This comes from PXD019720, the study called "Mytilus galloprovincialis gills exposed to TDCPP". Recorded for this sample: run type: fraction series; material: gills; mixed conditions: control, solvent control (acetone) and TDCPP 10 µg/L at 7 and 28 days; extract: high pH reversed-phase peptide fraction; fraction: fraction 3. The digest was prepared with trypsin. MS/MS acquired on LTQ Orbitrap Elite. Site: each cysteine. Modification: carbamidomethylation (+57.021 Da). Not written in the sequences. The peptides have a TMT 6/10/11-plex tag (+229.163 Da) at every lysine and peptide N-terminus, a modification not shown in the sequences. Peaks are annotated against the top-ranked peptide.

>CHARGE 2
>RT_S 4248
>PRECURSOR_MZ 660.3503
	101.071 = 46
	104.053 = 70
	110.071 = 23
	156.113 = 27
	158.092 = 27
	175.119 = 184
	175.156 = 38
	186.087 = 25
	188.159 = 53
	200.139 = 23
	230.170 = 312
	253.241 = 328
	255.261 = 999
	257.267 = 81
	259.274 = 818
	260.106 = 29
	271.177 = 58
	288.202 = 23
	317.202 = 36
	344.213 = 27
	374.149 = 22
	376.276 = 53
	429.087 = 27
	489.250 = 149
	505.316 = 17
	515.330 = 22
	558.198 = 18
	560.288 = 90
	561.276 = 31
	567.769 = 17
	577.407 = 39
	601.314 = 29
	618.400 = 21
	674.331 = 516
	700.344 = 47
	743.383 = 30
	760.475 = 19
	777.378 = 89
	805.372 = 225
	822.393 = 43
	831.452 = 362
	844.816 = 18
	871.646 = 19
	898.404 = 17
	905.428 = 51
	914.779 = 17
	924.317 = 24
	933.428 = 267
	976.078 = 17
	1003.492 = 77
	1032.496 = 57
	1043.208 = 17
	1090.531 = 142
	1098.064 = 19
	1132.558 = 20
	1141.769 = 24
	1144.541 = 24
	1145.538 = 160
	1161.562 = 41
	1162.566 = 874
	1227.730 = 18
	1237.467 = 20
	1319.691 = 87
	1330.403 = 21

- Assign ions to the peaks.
    101.071 immonium Q
  104.053 immonium M
  158.092 y1-NH3+
  175.119 y1+
  230.170 intact tag
  271.177 y2-NH3+
  288.202 y2+
  317.202 b1+
  374.149 int. NMQ
  489.250 b3+
  515.330 y4+
  560.288 b4+
  674.331 b5+
  743.383 y6-NH3+
  777.378 a6+
  805.372 b6+
  831.452 y7+
  905.428 a7+
  933.428 b7+
  1003.492 y9+
  1032.496 b8+
  1319.691 p+

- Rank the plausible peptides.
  {"SGDANMQVIR": 0.99}

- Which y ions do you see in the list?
  y1, y2, y4, y7 and y9.